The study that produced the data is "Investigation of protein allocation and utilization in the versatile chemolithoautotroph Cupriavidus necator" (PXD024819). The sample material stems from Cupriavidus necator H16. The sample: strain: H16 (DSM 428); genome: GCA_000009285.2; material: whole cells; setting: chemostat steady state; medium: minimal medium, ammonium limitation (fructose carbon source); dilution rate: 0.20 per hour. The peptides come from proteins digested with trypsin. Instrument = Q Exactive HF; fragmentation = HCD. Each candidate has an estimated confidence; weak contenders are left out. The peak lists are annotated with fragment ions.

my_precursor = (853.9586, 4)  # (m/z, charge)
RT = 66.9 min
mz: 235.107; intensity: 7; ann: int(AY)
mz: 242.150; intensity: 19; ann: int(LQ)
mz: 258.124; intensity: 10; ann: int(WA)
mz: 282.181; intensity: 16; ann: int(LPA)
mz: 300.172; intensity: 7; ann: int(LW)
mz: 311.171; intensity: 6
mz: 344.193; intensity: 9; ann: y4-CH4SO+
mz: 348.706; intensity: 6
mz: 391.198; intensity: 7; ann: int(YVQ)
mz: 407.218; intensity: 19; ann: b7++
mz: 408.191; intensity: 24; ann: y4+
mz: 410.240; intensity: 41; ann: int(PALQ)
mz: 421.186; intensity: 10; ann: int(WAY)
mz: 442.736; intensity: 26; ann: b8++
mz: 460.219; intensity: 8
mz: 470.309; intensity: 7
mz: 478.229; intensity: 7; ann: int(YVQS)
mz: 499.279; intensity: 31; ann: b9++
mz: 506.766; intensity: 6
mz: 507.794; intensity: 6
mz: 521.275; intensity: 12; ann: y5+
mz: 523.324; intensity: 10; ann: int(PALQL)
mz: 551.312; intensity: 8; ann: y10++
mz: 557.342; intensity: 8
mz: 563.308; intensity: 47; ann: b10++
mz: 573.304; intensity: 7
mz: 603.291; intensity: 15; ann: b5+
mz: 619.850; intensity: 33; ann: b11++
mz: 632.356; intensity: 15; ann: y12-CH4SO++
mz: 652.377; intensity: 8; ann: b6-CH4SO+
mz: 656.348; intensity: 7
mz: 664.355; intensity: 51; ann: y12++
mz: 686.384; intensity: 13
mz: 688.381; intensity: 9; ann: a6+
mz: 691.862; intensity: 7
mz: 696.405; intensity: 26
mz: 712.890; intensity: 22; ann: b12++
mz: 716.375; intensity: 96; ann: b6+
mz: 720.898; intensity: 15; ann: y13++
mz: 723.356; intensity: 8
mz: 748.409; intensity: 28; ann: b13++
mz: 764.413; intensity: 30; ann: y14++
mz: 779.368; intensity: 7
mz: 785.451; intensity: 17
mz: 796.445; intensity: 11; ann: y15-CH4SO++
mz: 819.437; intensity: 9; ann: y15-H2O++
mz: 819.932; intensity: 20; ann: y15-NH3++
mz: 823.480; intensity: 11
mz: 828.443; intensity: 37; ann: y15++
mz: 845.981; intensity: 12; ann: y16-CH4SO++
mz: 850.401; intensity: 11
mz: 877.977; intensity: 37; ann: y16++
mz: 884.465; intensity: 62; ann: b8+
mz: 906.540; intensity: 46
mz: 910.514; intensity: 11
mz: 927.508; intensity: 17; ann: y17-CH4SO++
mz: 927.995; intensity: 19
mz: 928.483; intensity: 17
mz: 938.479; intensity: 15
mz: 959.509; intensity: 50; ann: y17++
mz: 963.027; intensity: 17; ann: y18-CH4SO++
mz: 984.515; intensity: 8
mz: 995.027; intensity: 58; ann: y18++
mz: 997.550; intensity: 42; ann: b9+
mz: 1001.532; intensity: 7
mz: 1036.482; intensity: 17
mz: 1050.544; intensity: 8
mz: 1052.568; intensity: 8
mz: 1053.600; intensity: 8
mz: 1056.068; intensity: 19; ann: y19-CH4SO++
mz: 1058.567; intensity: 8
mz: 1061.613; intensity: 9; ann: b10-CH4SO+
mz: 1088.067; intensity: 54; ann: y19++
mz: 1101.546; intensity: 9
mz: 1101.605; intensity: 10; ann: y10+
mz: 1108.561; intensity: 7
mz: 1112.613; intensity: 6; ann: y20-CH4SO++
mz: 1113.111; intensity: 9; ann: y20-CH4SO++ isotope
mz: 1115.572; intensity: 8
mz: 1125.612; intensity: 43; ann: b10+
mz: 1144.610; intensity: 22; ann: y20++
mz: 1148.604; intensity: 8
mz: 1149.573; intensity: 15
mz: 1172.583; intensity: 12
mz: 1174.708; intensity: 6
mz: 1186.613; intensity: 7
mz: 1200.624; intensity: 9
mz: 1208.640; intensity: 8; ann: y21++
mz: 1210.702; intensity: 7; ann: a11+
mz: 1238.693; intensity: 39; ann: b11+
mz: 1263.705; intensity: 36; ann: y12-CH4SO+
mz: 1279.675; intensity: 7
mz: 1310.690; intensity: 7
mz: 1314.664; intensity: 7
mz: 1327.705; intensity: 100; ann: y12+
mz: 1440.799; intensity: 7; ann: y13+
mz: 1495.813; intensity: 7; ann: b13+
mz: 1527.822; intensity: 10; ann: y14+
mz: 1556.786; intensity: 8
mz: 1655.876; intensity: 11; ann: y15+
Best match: M[Oxidation]REGLLPALQLWAYVQSIPEPDRVIIGM[Oxidation]GK [0.99]
Mods: oxidation on M1 and oxidation on M28; Molecular formula: C154H250N40O43S2; Precursor error: +0.2 ppm; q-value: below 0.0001; Source protein: Amino acid aldolase or racemase (H16_B1211, Q0K1X3); Position in protein: 303-332
Further peaks fit a co-eluting peptide: DKEPVVVAMGIGNVLWADEGFGVR, charge 3, m/z 853.44; its peaks: y7+ 779.368, y8+ 850.401, y9+ 1036.482, y10+ 1149.573